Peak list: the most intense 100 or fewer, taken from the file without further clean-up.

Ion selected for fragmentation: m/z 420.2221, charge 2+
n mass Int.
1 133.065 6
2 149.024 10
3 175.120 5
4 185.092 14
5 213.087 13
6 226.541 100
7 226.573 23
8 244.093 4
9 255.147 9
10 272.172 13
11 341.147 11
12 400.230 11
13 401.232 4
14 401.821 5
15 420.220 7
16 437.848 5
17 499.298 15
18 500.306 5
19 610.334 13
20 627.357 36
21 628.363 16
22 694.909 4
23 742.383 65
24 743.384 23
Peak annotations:
175.120 → y1 +R
272.172 → y2 +P
499.298 → y4 +IN
627.357 → y5 +Q
213.087 → b2 +DP
341.147 → b3 +Q
255.147 → y2-17
610.334 → y5-17
185.092 → a2
420.220 → p^2
500.306 → y4 isotope
628.363 → y5 isotope
First choice: DPQINPR [highly likely, 90%]
Formula: C35H58N12O12 | Mass error: -0.1 ppm | Intensity explained: 37% | From protein: Uncharacterized protein (DAEQUDRAFT_726708, A0A165QFS3) | Measured neutral mass: 838.430 Da

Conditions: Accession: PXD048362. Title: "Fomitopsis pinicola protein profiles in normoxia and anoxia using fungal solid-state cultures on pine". The sample is from Fomitopsis pinicola. Enzyme used for proteolysis: trypsin. Measurements were performed with Orbitrap Exploris 480 as the instrument.